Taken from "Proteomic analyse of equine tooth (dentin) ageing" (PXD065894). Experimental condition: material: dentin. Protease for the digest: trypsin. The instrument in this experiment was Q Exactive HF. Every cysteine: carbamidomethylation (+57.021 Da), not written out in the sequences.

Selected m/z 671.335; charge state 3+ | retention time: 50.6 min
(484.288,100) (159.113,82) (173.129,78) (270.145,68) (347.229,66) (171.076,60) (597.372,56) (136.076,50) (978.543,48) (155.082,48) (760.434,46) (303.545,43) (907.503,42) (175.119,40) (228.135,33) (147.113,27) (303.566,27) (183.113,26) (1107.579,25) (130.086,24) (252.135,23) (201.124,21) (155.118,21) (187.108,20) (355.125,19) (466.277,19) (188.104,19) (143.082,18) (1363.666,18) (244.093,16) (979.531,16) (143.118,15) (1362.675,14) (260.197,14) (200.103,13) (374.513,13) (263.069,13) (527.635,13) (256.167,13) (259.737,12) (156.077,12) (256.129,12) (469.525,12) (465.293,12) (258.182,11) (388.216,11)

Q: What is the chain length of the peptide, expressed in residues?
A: 18 residues.

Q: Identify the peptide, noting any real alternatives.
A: LSSVQAGDM[+15.9949]EAFYLHSLK
P(correct): 99%

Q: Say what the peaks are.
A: y1-NH3 at 130.086; immonium Y at 136.076; y1 at 147.113; int(SV-CO) at 159.113; a2 at 173.129; b2-H2O at 183.113; int(SV) at 187.108; int(QA) at 200.103; b2 at 201.124; int(VQ) at 228.135; int(AGD) at 244.093; y2 at 260.197; int(DM[+15.9949]) at 263.069; b3-H2O at 270.145; y3 at 347.229; y4-H2O at 466.277; y4 at 484.288; y5 at 597.372; y6 at 760.434; y7 at 907.503; y8 at 978.543; y9 at 1107.579; y12-CH4SO at 1362.675

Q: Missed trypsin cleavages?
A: Missed cleavages: none.

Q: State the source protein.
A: Transcobalamin-2 (TCN2, A0A9L0TR27), residues 270 to 287.